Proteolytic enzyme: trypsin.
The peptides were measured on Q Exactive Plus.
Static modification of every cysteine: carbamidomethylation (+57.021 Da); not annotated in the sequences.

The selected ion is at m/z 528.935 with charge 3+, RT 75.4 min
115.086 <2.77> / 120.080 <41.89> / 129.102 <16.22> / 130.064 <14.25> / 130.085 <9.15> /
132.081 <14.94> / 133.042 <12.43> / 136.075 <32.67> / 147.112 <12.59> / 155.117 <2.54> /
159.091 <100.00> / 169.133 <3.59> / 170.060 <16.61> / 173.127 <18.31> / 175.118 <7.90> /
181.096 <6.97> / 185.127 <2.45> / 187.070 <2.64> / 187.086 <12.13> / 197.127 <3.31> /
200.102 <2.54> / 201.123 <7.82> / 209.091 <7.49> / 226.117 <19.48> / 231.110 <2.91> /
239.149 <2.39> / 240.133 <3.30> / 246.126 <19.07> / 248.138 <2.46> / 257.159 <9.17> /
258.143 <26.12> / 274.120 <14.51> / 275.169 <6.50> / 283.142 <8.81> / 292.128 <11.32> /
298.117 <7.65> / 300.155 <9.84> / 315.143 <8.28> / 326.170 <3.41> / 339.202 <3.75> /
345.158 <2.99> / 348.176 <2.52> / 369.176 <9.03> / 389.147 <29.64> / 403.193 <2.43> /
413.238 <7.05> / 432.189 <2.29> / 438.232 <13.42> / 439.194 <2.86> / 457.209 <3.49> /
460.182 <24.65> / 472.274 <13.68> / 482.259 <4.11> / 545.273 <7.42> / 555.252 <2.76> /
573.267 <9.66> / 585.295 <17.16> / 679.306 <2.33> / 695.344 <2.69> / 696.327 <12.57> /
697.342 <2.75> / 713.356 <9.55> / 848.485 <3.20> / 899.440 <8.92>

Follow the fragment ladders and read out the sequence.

Neutral precursor mass: 1583.783 Da, from m/z 528.935 at charge 3+.

y ladder as read from the C-terminus, with water plus a proton (19.018) as the base:
y1 147.112: +128.094 = K
y2 275.169: +128.057 = Q
y3 438.232: +163.063 = Y
y4 585.295: +147.063 = F
y5 713.356: +128.061 = Q
y6 899.440: +186.084 = W
End of the y ladder to MH+: 685.35 = an open gap

b series, read from the N-terminus, beginning at a proton (1.007):
b2 274.120: +273.113 = a gap that may be C(+57.02) + L/I, or S + W (this step gives no order)
b3 389.147: +115.027 = D
b4 460.182: +71.035 = A
b5 573.267: +113.085 = L/I

The complement of y 899.440 lies 113.09 from b 573.267: L/I

Sequence with mass gaps: [gap 273.113]DALLWQFYQK. Each L may be isoleucine.

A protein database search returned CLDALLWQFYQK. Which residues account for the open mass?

C[Carbamidomethyl]L accounts for the 273.113 gap (calc. 273.115).
Whole peptide: calculated 1583.781 Da, measured 1583.783.

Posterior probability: 99%
Fragment matches: 147.112 [y1 +K]; 275.169 [y2 +Q]; 438.232 [y3 +Y]; 585.295 [y4 +F]; 713.356 [y5 +Q]; 899.440 [y6 +W]; 274.120 [b2 +CL]; 389.147 [b3 +D]; 460.182 [b4 +A]; 573.267 [b5 +L]; 129.102 [y1-H2O]; 130.085 [y1-NH3]; 257.159 [y2-H2O]; 258.143 [y2-NH3]; 696.327 [y5-NH3]; 555.252 [b5-H2O]; 133.042 [a1]; 246.126 [a2]; 432.189 [a4]; 545.273 [a5]; 185.127 [internal AL]; 187.070 [internal DA]; 292.128 [internal YQ]; 300.155 [internal LDA]; 315.143 [internal WQ]; 413.238 [internal LDAL]; 439.194 [internal QFY]; 120.080 [imm F]; 136.075 [imm Y]; 159.091 [imm W]